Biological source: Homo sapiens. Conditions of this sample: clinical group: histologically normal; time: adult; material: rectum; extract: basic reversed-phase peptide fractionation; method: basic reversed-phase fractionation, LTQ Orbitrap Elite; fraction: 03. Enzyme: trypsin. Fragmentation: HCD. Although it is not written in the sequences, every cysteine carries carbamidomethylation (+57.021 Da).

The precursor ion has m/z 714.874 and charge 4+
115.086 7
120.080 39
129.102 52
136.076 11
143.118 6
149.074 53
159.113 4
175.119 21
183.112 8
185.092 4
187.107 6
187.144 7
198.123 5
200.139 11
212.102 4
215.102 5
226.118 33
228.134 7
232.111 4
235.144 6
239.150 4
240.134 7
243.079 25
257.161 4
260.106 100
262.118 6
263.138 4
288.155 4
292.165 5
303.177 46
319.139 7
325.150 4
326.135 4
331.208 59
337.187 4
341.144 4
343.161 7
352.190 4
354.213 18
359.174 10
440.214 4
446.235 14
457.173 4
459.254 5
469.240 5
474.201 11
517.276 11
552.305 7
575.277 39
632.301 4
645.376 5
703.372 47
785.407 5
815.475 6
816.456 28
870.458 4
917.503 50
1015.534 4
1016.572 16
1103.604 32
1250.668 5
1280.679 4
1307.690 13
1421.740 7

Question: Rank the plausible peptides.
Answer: MQVDPQKYKGIFNGFSVTLKEDGVR (99%)

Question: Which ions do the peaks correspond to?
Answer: 175.119: y1, 331.208: y3, 446.235: y4, 575.277: y5, 703.372: y6, 352.190: y6^2+, 816.456: y7, 917.503: y8, 459.254: y8^2+, 1016.572: y9, 1103.604: y10, 552.305: y10^2+, 1250.668: y11, 1307.690: y12, 1421.740: y13, 1015.534: y18^2+, 260.106: b2, 359.174: b3, 474.201: b4, 257.161: y2-NH3, 243.079: b2-NH3, 457.173: b4-NH3, 232.111: a2, 159.113: SV-CO internal, 187.107: SV internal, 198.123: PQ-CO internal, 200.139: QV-CO internal, 215.102: VD internal, 226.118: PQ internal, 228.134: QV internal, 262.118: FN internal, 288.155: SVT internal, 292.165: KY internal, 319.139: FNG internal, 341.144: DPQ internal, 343.161: QVD internal, 354.213: PQK internal, 440.214: QVDP internal, 469.240: DPQK internal, 517.276: PQKY internal, 120.080: immonium F, 136.076: immonium Y

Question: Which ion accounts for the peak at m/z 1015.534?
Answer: The ion y18^2+ accounts for m/z 1015.534: the last 18 residues (YKGIFNGFSVTLKEDGVR), charge 2+.